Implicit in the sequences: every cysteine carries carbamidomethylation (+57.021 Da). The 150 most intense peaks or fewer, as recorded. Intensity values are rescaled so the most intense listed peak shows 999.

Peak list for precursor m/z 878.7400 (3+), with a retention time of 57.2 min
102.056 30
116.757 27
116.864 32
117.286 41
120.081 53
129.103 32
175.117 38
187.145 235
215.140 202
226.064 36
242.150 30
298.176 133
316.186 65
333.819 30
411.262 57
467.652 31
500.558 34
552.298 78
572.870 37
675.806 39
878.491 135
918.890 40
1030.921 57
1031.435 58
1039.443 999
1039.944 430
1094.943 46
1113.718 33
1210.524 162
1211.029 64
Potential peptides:
- TITLQPGSPCNDFRGYCDVFMR 0.90
Monoisotopic mass: 2633.1825 Da
Mass error: +5.9 ppm
Matched intensity: 83%
Bonds covered: 7 of 21
Source protein: Disintegrin and metalloproteinase domain-containing protein 10 (ADAM10, O14672)
Neutral mass: 2633.198 Da
Residues the ladder does not order: T1-I2, L4-Q5, P6-S8, P9-D12, F13-D18, V19-M21
Peaks accounted for: y1 +R = 175.117, y4 +VFM = 552.298, y10²⁺ = 675.806, y14²⁺ = 918.890, y17²⁺ +PGS = 1039.443, y20²⁺ +TLQ = 1210.524, b2 +TI = 215.140, b3 +T = 316.186, y17-NH3²⁺ = 1030.921, y18-NH3²⁺ = 1094.943, b3-H2O = 298.176, b4-H2O = 411.262, a2 = 187.145, internal LQ = 242.150, F immonium = 120.081, y17²⁺ isotope = 1039.944, y20²⁺ isotope = 1211.029

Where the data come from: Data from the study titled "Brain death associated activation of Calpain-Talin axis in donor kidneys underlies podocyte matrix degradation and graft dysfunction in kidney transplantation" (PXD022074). The sample comes from Homo sapiens. Experimental condition: run type: fraction series; material: kidney cortex biopsy, pooled; fraction: gel slice 11. The proteins were cleaved with trypsin. Mass spectrometer: Q Exactive HF.